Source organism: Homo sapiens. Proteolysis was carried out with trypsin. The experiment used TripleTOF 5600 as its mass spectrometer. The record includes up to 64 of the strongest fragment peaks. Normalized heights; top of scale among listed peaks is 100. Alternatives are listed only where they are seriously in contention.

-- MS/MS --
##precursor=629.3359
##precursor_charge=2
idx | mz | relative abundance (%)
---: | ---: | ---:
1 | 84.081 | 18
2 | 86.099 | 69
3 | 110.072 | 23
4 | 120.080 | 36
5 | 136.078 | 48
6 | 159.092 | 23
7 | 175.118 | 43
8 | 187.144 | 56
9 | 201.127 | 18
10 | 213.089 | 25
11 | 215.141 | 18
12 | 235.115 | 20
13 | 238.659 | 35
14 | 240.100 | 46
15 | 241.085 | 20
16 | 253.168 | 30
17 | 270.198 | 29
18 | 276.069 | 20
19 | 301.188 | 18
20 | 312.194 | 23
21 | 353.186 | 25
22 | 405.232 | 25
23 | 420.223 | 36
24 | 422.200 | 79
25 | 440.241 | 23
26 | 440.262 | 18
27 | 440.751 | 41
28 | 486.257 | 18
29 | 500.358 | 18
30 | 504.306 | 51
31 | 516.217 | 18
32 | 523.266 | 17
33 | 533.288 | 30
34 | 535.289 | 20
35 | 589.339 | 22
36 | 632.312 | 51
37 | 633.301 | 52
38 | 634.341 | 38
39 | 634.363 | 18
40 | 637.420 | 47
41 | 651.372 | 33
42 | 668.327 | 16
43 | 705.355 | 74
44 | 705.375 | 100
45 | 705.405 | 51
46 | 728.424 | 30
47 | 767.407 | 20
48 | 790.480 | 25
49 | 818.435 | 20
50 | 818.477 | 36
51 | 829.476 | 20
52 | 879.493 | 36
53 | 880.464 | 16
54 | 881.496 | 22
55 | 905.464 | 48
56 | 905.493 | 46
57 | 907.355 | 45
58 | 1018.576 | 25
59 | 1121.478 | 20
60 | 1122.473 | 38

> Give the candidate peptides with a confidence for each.
(pyro)-QQISLATQMVR [0.99]

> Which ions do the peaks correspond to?
86.10 -> immonium L/I, 175.12 -> y1, 240.10 -> b2, 353.19 -> b3, 405.23 -> y3, 422.20 -> b4-H2O, 533.29 -> y4, 535.29 -> b5-H2O, 634.34 -> y5, 705.38 -> y6, 905.49 -> y8, 1018.58 -> y9

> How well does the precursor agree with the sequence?
From the calculated m/z, 629.3346, an error of +2.0 ppm follows.

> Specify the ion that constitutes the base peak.
m/z 705.375 is identified as y6, representing the last 6 residues (ATQMVR), charge 1+.

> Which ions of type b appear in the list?
b2 and b3.

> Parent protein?
T-complex protein 1 subunit epsilon (CCT5, P48643), residues 515 to 525.